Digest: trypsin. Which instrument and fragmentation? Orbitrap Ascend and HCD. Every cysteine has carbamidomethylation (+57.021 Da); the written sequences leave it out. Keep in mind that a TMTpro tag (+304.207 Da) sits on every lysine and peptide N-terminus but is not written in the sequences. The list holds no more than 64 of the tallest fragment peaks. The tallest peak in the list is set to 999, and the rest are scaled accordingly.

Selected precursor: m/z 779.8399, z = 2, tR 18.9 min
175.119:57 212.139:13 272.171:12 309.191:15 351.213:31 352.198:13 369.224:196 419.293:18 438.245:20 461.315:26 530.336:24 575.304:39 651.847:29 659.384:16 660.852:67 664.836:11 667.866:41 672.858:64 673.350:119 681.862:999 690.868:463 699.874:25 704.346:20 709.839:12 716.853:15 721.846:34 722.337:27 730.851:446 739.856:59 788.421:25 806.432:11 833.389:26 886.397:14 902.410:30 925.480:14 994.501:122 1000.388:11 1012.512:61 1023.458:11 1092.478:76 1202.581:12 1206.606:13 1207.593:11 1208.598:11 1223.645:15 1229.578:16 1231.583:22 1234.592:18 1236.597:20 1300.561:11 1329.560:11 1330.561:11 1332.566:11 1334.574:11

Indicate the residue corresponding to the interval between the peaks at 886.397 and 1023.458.
Between the peaks lies a gap of 137.061, matching histidine (H), for which the residue mass is 137.059.

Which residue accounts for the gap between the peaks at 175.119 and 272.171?
That is a gap of 97.052, so it matches proline (P) (residue mass 97.053).

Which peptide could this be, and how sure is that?
RS[Phospho]EEHS[Phospho]PPR
Confidence: 99%

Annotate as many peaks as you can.
175.119 is y1; 272.171 is y2; 369.224 is y3; 461.315 is b1; 886.397 is b4; 1023.458 is b5; 351.213 is y3-H2O; 352.198 is y3-NH3; 438.245 is y4-H3PO4; 575.304 is y5-H3PO4; 704.346 is y6-H3PO4; 833.389 is y7-H3PO4; 1000.388 is y8-H3PO4; 530.336 is b2-H3PO4; 659.384 is b3-H3PO4; 788.421 is b4-H3PO4; 925.480 is b5-H3PO4; 1092.478 is b6-H3PO4; 730.851 is precursor-H3PO4 2+